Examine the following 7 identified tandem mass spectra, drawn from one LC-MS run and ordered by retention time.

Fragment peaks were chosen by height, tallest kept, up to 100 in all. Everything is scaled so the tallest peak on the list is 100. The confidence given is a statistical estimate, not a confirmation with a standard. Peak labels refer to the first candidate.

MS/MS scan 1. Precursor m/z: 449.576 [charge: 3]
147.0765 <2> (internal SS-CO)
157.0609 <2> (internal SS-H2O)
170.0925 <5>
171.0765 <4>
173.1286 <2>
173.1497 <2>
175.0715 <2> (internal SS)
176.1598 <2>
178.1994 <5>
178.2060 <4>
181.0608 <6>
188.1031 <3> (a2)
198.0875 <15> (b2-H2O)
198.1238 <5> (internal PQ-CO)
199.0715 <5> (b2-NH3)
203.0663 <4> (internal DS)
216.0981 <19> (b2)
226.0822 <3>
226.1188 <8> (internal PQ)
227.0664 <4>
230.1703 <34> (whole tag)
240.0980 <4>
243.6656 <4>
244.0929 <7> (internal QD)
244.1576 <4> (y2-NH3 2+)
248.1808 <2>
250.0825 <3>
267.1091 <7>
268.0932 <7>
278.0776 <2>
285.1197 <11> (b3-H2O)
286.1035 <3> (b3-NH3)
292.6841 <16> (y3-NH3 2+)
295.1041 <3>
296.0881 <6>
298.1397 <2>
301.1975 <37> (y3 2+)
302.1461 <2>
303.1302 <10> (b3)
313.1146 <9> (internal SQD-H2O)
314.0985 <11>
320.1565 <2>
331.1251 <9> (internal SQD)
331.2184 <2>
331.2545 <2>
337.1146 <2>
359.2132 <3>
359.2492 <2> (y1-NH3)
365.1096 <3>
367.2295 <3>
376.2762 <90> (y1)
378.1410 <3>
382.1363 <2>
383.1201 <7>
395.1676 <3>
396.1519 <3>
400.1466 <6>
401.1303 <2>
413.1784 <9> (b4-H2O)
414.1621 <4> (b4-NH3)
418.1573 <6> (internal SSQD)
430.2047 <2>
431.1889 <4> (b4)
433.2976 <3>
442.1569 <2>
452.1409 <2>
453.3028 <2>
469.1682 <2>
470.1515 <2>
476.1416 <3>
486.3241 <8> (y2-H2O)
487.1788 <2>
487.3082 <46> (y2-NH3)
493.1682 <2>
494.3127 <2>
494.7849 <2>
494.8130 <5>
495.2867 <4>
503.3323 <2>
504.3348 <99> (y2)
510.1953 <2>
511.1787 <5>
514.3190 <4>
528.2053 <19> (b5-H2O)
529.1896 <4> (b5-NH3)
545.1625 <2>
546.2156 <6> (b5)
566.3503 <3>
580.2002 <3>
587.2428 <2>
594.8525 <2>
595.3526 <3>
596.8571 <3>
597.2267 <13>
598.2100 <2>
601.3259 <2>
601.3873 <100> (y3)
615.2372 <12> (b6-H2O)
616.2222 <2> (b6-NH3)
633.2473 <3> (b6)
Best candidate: QSSQDSLPQK[+229.1629]
Certainty: confident
Other candidates: n/a

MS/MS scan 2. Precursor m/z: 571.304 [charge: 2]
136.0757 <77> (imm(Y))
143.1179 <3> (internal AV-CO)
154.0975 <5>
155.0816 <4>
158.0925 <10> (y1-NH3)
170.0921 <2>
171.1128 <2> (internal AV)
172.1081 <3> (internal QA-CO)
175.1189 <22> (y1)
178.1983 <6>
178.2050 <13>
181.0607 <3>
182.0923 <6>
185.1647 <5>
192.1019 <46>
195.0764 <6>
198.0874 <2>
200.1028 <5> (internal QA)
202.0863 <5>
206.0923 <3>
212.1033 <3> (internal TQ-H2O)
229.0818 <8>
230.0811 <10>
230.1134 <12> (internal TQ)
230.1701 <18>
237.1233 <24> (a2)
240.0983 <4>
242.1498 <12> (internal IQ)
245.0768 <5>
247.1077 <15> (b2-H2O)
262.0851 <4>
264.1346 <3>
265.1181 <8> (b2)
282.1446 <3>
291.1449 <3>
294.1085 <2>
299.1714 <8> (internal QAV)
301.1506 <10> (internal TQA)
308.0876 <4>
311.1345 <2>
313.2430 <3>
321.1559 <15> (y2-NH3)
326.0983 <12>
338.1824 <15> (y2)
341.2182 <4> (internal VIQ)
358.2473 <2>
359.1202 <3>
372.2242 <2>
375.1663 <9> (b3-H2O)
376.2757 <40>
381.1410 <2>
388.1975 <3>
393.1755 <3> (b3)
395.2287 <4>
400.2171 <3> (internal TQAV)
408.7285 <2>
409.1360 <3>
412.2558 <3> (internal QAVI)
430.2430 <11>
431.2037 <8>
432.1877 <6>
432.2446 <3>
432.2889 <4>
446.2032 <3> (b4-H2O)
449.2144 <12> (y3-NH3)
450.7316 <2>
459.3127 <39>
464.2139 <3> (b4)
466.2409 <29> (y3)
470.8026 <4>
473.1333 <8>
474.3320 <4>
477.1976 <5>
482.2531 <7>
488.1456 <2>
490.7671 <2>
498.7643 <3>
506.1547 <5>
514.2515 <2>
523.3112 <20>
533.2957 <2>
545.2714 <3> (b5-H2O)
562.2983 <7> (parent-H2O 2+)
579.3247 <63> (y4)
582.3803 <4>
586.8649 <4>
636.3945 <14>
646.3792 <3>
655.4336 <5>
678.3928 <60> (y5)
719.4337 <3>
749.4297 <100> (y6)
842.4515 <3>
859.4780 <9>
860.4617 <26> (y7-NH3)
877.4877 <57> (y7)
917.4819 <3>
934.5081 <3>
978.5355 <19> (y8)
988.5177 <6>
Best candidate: YTQAVIQYR
Certainty: confident
Other candidates: n/a

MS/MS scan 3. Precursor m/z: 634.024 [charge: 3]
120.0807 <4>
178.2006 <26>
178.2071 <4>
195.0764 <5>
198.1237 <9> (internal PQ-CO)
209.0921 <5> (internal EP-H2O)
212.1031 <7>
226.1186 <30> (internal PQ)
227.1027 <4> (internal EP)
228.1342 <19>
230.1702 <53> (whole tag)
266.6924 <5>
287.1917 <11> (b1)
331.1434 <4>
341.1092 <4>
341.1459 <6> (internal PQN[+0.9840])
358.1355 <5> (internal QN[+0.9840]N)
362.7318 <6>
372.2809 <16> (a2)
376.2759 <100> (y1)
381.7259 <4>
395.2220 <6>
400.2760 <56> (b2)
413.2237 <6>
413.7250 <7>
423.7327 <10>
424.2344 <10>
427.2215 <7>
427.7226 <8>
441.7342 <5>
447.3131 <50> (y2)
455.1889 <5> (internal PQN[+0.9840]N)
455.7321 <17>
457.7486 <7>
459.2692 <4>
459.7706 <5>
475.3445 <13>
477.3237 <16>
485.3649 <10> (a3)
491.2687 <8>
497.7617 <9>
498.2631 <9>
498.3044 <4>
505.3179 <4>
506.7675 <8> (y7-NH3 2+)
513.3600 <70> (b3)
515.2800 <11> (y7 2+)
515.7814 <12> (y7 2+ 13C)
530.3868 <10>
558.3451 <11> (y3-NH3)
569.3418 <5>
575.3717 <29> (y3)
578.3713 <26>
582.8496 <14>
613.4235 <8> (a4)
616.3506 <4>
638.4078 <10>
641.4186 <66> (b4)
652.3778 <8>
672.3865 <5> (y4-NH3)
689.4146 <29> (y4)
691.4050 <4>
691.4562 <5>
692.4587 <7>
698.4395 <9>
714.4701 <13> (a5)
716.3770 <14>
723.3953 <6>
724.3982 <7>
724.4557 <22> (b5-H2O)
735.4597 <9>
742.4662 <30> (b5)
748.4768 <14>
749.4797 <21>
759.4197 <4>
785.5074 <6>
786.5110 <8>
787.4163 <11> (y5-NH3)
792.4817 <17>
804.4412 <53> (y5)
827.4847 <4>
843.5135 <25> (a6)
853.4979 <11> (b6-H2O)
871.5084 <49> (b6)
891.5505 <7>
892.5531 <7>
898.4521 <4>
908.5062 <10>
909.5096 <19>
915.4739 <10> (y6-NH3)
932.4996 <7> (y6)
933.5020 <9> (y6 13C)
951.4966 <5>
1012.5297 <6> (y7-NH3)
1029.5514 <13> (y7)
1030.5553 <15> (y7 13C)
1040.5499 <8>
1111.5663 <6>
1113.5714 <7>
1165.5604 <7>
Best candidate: [+229.1629]-GLLQTEPQN[+0.9840]NQAK[+229.1629]
Certainty: confident
Other candidates: n/a

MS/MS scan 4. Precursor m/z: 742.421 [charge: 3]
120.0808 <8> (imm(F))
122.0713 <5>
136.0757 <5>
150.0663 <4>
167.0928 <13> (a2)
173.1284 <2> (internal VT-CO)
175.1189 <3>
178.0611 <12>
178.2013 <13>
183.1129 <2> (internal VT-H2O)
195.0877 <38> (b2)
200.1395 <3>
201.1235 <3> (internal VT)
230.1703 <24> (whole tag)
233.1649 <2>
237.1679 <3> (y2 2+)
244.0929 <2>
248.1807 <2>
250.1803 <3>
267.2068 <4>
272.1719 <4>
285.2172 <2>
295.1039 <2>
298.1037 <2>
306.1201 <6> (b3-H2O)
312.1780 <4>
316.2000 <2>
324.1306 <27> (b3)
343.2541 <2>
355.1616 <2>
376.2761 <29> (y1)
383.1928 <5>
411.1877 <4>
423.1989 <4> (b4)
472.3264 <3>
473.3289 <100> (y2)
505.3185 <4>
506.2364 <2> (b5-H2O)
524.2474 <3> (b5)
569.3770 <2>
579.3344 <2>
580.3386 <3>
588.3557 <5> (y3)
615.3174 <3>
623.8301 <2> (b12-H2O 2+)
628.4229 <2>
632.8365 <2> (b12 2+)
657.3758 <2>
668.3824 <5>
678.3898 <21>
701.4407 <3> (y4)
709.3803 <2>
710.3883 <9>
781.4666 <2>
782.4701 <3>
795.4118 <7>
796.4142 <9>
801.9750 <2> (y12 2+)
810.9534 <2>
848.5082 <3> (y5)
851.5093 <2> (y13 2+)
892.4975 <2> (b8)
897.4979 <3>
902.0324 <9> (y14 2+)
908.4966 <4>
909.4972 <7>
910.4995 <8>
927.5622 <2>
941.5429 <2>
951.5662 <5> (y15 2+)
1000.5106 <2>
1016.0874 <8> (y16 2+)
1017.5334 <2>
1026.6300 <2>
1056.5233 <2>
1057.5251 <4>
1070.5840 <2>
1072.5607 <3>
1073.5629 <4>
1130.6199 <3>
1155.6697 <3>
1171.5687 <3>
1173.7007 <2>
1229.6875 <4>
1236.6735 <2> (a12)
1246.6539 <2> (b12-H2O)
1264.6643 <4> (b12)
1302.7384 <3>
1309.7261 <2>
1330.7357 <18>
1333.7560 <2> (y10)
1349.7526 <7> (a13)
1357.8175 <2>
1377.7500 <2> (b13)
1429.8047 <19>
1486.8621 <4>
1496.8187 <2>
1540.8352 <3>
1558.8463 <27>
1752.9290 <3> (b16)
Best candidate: GHEVTVLRPSTSIFLDPK[+229.1629]
Certainty: confident
Other candidates: n/a

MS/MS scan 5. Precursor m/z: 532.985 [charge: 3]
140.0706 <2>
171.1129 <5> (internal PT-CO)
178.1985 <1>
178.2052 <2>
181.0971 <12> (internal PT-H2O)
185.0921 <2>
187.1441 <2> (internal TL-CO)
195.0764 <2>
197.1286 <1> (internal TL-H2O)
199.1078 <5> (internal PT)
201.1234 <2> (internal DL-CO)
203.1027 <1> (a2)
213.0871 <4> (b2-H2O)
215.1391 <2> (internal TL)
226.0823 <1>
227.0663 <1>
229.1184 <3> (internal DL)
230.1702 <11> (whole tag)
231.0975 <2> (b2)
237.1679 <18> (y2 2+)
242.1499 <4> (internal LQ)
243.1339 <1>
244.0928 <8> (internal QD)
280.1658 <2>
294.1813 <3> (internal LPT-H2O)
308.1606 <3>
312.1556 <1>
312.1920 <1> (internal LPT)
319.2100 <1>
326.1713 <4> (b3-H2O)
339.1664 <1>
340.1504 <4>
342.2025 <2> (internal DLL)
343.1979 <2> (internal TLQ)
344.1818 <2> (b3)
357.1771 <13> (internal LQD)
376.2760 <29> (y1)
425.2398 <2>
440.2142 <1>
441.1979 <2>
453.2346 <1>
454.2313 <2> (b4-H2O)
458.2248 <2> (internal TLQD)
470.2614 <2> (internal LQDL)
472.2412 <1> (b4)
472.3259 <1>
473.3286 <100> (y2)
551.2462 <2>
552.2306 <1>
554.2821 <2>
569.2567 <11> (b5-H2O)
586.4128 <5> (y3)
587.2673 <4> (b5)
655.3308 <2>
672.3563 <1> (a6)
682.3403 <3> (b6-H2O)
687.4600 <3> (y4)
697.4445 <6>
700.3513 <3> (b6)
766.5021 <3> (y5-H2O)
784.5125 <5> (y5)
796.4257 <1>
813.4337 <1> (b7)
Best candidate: ETLQDLLPTLPK[+229.1629]
Certainty: confident
Other candidates: n/a

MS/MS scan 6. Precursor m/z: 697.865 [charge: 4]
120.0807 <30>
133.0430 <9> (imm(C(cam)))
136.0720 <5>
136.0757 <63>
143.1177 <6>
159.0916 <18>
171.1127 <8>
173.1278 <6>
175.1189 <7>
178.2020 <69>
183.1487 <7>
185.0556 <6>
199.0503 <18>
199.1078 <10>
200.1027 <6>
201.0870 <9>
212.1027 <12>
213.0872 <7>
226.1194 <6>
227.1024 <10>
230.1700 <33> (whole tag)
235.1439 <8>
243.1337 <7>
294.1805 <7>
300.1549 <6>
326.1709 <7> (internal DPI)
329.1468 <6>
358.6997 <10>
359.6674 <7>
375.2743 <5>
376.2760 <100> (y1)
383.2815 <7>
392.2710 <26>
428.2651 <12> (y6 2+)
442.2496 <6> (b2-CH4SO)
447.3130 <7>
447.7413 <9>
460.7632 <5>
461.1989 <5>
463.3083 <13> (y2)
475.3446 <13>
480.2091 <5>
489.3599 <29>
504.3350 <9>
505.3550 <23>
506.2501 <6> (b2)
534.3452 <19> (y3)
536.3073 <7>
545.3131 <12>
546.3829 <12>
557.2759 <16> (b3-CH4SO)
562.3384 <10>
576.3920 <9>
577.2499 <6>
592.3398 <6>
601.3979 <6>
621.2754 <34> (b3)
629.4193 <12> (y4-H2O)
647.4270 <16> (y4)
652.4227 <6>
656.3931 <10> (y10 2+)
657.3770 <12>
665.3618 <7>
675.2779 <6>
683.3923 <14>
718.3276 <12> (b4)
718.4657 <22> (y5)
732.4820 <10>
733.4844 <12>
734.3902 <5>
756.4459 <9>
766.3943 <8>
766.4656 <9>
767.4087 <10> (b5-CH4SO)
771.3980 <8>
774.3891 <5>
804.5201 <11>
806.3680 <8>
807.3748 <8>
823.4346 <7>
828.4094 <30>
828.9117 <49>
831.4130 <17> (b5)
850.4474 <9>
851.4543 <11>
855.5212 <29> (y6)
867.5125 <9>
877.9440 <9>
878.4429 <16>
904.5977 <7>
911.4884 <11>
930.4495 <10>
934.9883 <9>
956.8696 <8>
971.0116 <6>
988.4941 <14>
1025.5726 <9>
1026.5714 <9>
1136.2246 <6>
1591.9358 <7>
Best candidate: [+229.1629]-M[+15.9949]EDPIC[+57.0215]ENEILETLHAIASK[+229.1629] picked at isotope +1
Certainty: confident
Other candidates: n/a

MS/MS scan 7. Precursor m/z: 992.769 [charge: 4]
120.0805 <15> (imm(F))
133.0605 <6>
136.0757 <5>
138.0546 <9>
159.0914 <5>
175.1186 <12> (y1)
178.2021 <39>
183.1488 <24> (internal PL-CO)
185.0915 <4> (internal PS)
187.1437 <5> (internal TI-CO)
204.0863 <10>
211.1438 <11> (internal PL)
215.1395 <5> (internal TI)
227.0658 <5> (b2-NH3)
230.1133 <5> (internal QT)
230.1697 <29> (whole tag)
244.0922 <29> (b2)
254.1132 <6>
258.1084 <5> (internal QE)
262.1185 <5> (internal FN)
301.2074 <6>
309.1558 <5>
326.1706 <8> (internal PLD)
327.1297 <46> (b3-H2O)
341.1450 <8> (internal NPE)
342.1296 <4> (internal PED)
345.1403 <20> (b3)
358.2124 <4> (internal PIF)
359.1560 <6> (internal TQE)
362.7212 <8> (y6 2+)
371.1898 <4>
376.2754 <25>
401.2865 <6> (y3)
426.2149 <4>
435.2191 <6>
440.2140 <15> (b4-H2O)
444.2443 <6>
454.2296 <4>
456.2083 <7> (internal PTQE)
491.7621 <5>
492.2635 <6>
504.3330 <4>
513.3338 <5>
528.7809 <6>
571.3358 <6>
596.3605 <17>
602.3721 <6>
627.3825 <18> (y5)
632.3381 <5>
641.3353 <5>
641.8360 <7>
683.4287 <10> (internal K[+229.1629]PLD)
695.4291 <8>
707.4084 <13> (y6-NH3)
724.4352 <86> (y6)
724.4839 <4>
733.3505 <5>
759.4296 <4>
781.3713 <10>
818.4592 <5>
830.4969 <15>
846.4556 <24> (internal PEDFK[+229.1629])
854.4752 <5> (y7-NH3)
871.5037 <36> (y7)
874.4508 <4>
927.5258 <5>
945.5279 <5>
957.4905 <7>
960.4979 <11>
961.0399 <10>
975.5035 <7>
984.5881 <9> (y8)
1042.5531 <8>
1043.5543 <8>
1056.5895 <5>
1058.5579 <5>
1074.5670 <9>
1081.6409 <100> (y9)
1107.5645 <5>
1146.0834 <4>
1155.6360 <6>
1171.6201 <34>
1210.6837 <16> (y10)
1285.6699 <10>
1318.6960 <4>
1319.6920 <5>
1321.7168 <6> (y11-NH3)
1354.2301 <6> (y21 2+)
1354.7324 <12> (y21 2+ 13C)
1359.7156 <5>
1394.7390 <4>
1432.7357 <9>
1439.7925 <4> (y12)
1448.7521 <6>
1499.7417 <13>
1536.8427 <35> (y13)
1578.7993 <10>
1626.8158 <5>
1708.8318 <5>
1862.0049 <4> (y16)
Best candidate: DQTIAPSSSLFNPEDFK[+229.1629]PLDPTQEPIFPPELLR
Certainty: probable
Other candidates: n/a

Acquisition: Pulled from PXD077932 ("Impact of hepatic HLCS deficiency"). This one is from Mus musculus. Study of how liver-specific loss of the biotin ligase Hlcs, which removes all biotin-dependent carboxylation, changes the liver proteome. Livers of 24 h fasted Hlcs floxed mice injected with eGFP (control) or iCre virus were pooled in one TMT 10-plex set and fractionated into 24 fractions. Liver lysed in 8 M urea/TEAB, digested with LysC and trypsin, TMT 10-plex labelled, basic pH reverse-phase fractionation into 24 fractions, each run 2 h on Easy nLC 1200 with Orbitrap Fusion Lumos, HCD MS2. Recorded for this sample: run type: fraction series; material: liver; genotype: Hlcs floxed; time: 24 h fasted; tmt mix: eGFP-injected control and iCre-injected Hlcs liver knockout; fraction: 3. Cleavage enzyme: trypsin. Mass spectrometer: Orbitrap Fusion Lumos. Fragmentation method: HCD.